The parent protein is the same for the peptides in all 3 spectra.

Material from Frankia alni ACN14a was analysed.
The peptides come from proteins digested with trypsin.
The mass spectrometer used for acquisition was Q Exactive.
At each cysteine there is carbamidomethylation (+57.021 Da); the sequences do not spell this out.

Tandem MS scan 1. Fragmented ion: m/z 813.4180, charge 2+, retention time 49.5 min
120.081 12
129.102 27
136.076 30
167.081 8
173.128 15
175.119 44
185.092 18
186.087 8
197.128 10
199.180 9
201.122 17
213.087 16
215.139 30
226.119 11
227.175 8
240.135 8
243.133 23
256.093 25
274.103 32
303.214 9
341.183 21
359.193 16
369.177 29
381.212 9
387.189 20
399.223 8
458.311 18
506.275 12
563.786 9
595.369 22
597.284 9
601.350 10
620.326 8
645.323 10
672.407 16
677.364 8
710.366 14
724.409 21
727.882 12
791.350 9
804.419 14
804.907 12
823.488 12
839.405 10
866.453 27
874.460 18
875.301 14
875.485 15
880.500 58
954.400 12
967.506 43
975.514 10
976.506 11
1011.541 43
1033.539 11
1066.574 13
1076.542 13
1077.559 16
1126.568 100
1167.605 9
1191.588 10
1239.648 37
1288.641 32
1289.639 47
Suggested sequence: EGSLIDMGVEHGIIR
Probability correct: 99%
Interpreted peaks:
mz,ion
1126.568,y10
880.500,y8
175.119,y1
1011.541,y9
1239.648,y11
274.103,b3
369.177,b4-H2O
256.093,b3-H2O
595.369,y5
724.409,y6
387.189,b4
458.311,y4
201.122,internal SL
359.193,a4
173.128,internal SL-CO
804.419,p-H2O++
506.275,y9++
804.907,p-NH3++
823.488,y7
199.180,internal LI-CO
597.284,b6-H2O
563.786,y10++
227.175,internal LI
620.326,y11++

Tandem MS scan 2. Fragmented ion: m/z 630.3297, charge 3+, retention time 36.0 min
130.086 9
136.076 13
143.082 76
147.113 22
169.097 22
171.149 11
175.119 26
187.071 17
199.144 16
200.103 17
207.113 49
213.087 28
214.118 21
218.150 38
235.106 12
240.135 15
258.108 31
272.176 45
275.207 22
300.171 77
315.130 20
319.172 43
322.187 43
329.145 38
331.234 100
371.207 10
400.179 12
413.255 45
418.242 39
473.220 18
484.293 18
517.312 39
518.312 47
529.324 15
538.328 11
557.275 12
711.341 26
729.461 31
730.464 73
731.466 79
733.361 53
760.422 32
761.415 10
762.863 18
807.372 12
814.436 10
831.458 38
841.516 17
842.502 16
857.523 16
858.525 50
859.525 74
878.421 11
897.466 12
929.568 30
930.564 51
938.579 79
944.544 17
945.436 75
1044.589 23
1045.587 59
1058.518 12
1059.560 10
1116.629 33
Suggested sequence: SFLRDNPDLANEIEKK
Probability correct: 99%
Interpreted peaks:
mz,ion
945.436,b8
733.361,b6
207.113,a2
831.458,y7
760.422,y6
147.113,y1
275.207,y2
473.220,b8++
944.544,y8
235.106,b2
1058.518,b9
1059.560,y9
814.436,y7-NH3
130.086,y1-NH3
Further peaks fit a co-eluting peptide: AAADAQVLVVGSR/2 at m/z 628.85, with b2 143.082, y1 175.119, b3 214.118, y3 319.172, b4 329.145, b5 400.179, y4 418.242, y5 517.312, y7 729.461, y8 857.523

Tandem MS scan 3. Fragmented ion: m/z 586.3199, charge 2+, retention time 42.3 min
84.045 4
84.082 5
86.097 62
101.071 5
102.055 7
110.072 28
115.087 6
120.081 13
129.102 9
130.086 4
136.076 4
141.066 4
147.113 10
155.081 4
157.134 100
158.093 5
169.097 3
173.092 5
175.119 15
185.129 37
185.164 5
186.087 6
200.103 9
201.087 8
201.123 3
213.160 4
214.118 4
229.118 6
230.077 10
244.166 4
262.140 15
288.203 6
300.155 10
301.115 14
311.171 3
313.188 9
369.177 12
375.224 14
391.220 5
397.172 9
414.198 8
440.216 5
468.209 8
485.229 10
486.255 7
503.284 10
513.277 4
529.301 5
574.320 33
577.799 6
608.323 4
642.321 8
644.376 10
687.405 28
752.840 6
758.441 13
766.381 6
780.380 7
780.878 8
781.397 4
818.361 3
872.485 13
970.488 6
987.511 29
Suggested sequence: ALDNALAQIDK
Probability correct: 99%
Interpreted peaks:
mz,ion
157.134,a2
86.097,L/I immonium
185.129,b2
574.320,y5
987.511,y9
687.405,y6
262.140,y2
375.224,y3
301.115,internal DNA
758.441,y7
872.485,y8
300.155,b3
503.284,y4
230.077,internal DN
147.113,y1
129.102,y1-H2O
313.188,internal LAQ
200.103,internal AQ
397.172,b4-NH3
468.209,b5-NH3
414.198,b4
486.255,y4-NH3
970.488,y9-NH3
229.118,internal LD
186.087,internal NA
101.071,Q immonium
158.093,internal NA-CO
84.082,K-NH3 immonium
84.045,Q-NH3 immonium
130.086,y1-NH3
201.123,internal LD-CO

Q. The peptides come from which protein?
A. Protein RecA (recA, Q0RDW5).

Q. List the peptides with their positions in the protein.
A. ALDNALAQIDK (10-20), EGSLIDMGVEHGIIR (272-286), SFLRDNPDLANEIEKK (308-323).

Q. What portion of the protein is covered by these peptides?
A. Sequence coverage: 42/346 residues, 12%.